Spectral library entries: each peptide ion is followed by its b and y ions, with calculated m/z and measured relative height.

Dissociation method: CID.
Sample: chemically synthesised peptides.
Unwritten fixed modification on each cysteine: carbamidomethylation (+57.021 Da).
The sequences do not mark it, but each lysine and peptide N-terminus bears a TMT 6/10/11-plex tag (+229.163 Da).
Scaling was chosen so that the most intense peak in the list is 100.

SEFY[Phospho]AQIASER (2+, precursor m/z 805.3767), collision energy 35
304.162; 8 [y2]
317.202; 23 [b1]
391.194; 31 [y3]
446.245; 60 [b2]
462.231; 77 [y4]
575.315; 41 [y5]
593.313; 19 [b3]
647.279; 2 [y10 2+]
703.373; 13 [y6]
774.410; 74 [y7]
836.343; 21 [b4]
907.380; 22 [b5]
1017.440; 35 [y8]
1035.439; 79 [b6]
1148.523; 100 [b7]
1164.509; 80 [y9]
1219.560; 70 [b8]
1293.551; 3 [y10]
1306.592; 2 [b9]
1435.634; 31 [b10]

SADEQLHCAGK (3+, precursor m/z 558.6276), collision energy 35
317.202; 5 [b1]
332.686; 4 [y4 2+]
376.276; 16 [y1]
388.239; 3 [b2]
401.216; 47 [y5 2+]
433.297; 47 [y2]
457.758; 9 [y6 2+]
503.266; 42 [b3]
504.334; 89 [y3]
505.759; 65 [b7 2+]
521.787; 9 [y7 2+]
585.774; 64 [b8 2+]
621.293; 22 [b9 2+]
632.309; 15 [b4]
643.822; 4 [y9 2+]
649.803; 8 [b10 2+]
664.365; 100 [y4]
679.340; 3 [y10 2+]
760.367; 50 [b5]
801.424; 16 [y5]
873.452; 79 [b6]
914.508; 2 [y6]
1010.510; 4 [b7]

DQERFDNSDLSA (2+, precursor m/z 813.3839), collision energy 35
345.197; 6 [b1]
510.751; 24 [b6 2+]
567.773; 2 [b7 2+]
602.298; 6 [b3]
606.273; 1 [y6]
611.289; 2 [b8 2+]
668.802; 100 [b9 2+]
725.344; 15 [b10 2+]
758.399; 3 [b4]
768.860; 17 [b11 2+]
1020.495; 7 [b6]
1024.469; 2 [y9]
1281.571; 3 [y11]

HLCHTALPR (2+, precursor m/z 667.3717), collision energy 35
272.172; 21 [y2]
347.703; 3 [y6 2+]
367.229; 79 [b1]
385.256; 9 [y3]
389.205; 3 [b4 2+]
439.729; 9 [b5 2+]
456.293; 12 [y4]
475.247; 33 [b6 2+]
480.313; 36 [b2]
484.261; 6 [y8 2+]
531.789; 23 [b7 2+]
557.341; 27 [y5]
580.316; 9 [b8 2+]
640.344; 40 [b3]
694.399; 41 [y6]
777.403; 15 [b4]
854.430; 79 [y7]
878.450; 7 [b5]
949.488; 24 [b6]
967.514; 100 [y8]
1062.572; 60 [b7]
1159.624; 13 [b8]

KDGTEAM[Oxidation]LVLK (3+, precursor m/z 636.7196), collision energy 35
351.731; 67 [b2 2+]
376.276; 44 [y1]
489.360; 100 [y2]
495.287; 44 [b5 2+]
530.806; 44 [b6 2+]
588.428; 56 [y3]
604.323; 56 [b7 2+]
661.365; 78 [y10 2+]
701.512; 33 [y4]
702.455; 22 [b2]
710.400; 89 [b9 2+]
766.942; 33 [b10 2+]

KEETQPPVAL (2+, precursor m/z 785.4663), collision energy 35
399.260; 3 [y4]
496.313; 65 [y5]
537.813; 17 [b5 2+]
586.340; 26 [b6 2+]
587.428; 3 [b1]
634.866; 6 [b7 2+]
684.400; 97 [b8 2+]
716.471; 3 [b2]
719.919; 100 [b9 2+]
845.513; 5 [b3]
946.561; 5 [b4]
1074.620; 84 [b5]

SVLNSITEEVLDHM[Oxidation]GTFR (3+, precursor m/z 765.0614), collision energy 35
322.187; 18 [y2]
382.679; 36 [y6 2+]
416.271; 18 [b2]
440.193; 18 [y7 2+]
480.257; 55 [y4]
529.355; 36 [b3]
546.269; 18 [y9 2+]
610.790; 18 [y10 2+]
627.292; 45 [y5]
643.398; 45 [b4]
675.311; 55 [y11 2+]
725.835; 27 [y12 2+]
730.430; 55 [b5]
825.893; 18 [y14 2+]
833.946; 27 [b13 2+]
843.514; 100 [b6]
879.378; 73 [y7]
907.464; 27 [b14 2+]
939.457; 9 [y16 2+]
944.561; 55 [b7]
986.498; 18 [b16 2+]
988.991; 9 [y17 2+]
992.462; 73 [y8]
1060.033; 27 [b17 2+]
1073.604; 36 [b8]
1091.530; 27 [y9]
1202.647; 36 [b9]
1220.573; 9 [y10]
1301.715; 18 [b10]
1414.799; 9 [b11]
1450.663; 9 [y12]
1529.826; 27 [b12]

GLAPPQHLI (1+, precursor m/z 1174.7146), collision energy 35
382.245; 1 [y3]
400.276; 4 [b2]
471.313; 14 [b3]
568.366; 3 [b4]
607.356; 4 [y5]
704.409; 100 [y6]
775.446; 11 [y7]
793.477; 13 [b6]
888.530; 2 [y8]
930.536; 37 [b7]
1043.620; 58 [b8]

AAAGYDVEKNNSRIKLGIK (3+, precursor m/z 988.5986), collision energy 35
301.207; 8 [b1]
372.244; 11 [b2]
376.276; 22 [y1]
443.282; 9 [b3]
489.360; 3 [y2]
500.303; 8 [b4]
508.865; 3 [y5 2+]
546.381; 9 [y3]
565.407; 2 [y6 2+]
643.458; 3 [y7 2+]
659.465; 8 [y4]
663.366; 9 [b5]
682.385; 3 [b9 2+]
686.974; 6 [y8 2+]
739.406; 3 [b10 2+]
743.995; 6 [y9 2+]
778.393; 60 [b6]
796.428; 3 [b11 2+]
801.017; 11 [y10 2+]
839.944; 5 [b12 2+]
877.462; 9 [b7]
917.994; 11 [b13 2+]
974.536; 12 [b14 2+]
1006.504; 20 [b8]
1016.723; 15 [y5]
1044.167; 8 [y12 2+]
1093.701; 100 [y13 2+]
1129.807; 9 [y6]
1151.215; 17 [y14 2+]
1153.165; 15 [b15 2+]
1209.707; 9 [b16 2+]
1232.746; 11 [y15 2+]
1238.218; 8 [b17 2+]
1261.257; 22 [y16 2+]
1285.908; 3 [y7]
1294.760; 8 [b18 2+]
1296.776; 32 [y17 2+]
1332.294; 35 [y18 2+]
1363.762; 5 [b9]
1372.940; 6 [y8]
1477.805; 3 [b10]
1486.983; 3 [y9]
1591.848; 2 [b11]
1601.026; 6 [y10]
1958.284; 2 [y11]

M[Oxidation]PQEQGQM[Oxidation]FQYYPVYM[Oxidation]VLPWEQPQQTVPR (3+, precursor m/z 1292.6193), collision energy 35
377.206; 1 [b1]
472.288; 4 [y4]
474.258; 1 [b2]
541.783; 2 [y9 2+]
600.346; 2 [y5]
602.317; 2 [b3]
683.349; 7 [y11 2+]
728.405; 2 [y6]
731.360; 3 [b4]
739.891; 5 [y12 2+]
789.425; 2 [y13 2+]
825.458; 22 [y7]
859.418; 4 [b5]
916.440; 3 [b6]
944.475; 11 [y15 2+]
953.516; 18 [y8]
994.009; 3 [y16 2+]
1042.535; 23 [y17 2+]
1044.498; 6 [b7]
1082.559; 19 [y9]
1124.067; 13 [y18 2+]
1191.534; 11 [b8]
1205.599; 8 [y19 2+]
1268.638; 12 [y10]
1269.628; 16 [y20 2+]
1338.602; 6 [b9]
1343.162; 3 [y21 2+]
1365.691; 100 [y11]
1416.680; 1 [y22 2+]
1466.661; 7 [b10]
1478.775; 14 [y12]
1480.709; 3 [y23 2+]
1509.220; 2 [y24 2+]
1573.249; 2 [y25 2+]
1577.844; 3 [y13]
1629.724; 18 [b11]
1637.771; 5 [y26 2+]
1701.800; 3 [y27 2+]
1724.879; 3 [y14]
1750.326; 4 [y28 2+]
1792.787; 55 [b12]
1887.942; 1 [y15]
1889.840; 1 [b13]
1988.908; 10 [b14]

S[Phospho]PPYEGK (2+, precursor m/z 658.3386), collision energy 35
376.276; 7 [y1]
397.169; 40 [b1]
411.732; 1 [y5 2+]
433.297; 8 [y2]
460.258; 6 [y6 2+]
562.340; 2 [y3]
591.274; 3 [b3]
725.403; 2 [y4]
754.337; 2 [b4]
822.456; 3 [y5]
883.380; 4 [b5]
919.509; 100 [y6]